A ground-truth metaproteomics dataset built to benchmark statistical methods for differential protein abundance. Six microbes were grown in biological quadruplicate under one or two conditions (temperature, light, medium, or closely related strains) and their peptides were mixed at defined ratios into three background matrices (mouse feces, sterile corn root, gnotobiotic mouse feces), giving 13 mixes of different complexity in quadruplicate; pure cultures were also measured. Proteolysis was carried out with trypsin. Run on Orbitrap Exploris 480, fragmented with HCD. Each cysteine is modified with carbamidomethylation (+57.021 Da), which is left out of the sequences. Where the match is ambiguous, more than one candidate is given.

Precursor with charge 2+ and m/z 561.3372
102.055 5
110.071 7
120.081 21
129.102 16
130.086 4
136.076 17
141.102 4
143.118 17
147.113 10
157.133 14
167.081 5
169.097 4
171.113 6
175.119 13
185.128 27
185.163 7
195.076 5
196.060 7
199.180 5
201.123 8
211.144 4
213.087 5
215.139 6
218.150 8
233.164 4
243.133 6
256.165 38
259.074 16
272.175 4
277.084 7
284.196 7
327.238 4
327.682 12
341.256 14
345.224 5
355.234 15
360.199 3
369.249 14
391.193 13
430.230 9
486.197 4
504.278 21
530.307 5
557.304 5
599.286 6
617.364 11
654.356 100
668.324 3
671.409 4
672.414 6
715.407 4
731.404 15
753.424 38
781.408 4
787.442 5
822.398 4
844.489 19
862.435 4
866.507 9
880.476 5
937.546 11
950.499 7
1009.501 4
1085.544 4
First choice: LAAIVPPDVAR
Probability: 99%
Not ruled out: none
Mods: none | Formula: C51H88N14O14 | Matched intensity: 50% | Cleavages seen: 7 of 10 | Observed mass: 1120.660 Da
Matched peaks: 654.356 is y6, 256.165 is b3, 753.424 is y7, 185.128 is b2, 143.118 is internal-VA-CO, 355.234 is internal-AAIV, 369.249 is b4, 157.133 is a2, 341.256 is a4, 175.119 is y1, 327.682 is y6++, 937.546 is y9, 866.507 is y8, 284.196 is internal-AIV, 171.113 is internal-VA, 213.087 is internal-PD, 345.224 is y3, 557.304 is y5
Likely also present: EM(+15.99)LNILSER/2 at m/z 560.79, with 277.084 is b2, 391.193 is y3, 504.278 is y4, 617.364 is y5, 731.404 is y6, 844.489 is y7